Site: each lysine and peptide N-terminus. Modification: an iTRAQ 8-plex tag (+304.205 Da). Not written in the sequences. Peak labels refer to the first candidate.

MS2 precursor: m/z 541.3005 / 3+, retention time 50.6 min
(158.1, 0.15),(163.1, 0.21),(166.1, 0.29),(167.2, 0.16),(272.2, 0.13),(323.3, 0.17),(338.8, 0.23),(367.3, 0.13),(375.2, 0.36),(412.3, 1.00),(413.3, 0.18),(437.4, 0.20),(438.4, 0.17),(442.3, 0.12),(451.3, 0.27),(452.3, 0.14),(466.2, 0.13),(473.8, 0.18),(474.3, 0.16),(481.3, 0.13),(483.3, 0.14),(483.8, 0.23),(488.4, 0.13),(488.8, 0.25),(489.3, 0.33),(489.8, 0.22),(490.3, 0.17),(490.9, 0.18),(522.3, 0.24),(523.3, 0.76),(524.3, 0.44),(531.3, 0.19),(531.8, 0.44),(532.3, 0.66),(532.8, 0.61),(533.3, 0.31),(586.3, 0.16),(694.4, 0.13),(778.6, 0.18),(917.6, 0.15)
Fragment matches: 451.3 y1 +K, 338.8 y4++ or b5++, 367.3 b6++ or y5++, 473.8 y8++ or b9++, 522.3 y2 or b10++
Proposed sequence: EAGGGGVGGPGAK
How sure: good
PTMs: only the fixed ones
Calculated mass: 1620.9045 Da
Cleavages seen: 1 of 12
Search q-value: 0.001
Species: Rattus norvegicus
Order taken from the database: E1-A12

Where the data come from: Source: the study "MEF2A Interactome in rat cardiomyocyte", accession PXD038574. Taxon: Rattus norvegicus. Sample details: strain: Sprague Dawley; material: primary neonatal cardiomyocytes; treatment: anti-Flag immunoprecipitation; medium: DMEM/F12 with 10% fetal bovine serum; mixed conditions: 3 Flag-MEF2A transfected and 3 non-transfected control IPs. Proteins were cut into peptides with trypsin. Note that the data were acquired on Orbitrap Fusion with CID fragmentation. Fragments were measured at unit resolution, so match them within 0.5 m/z.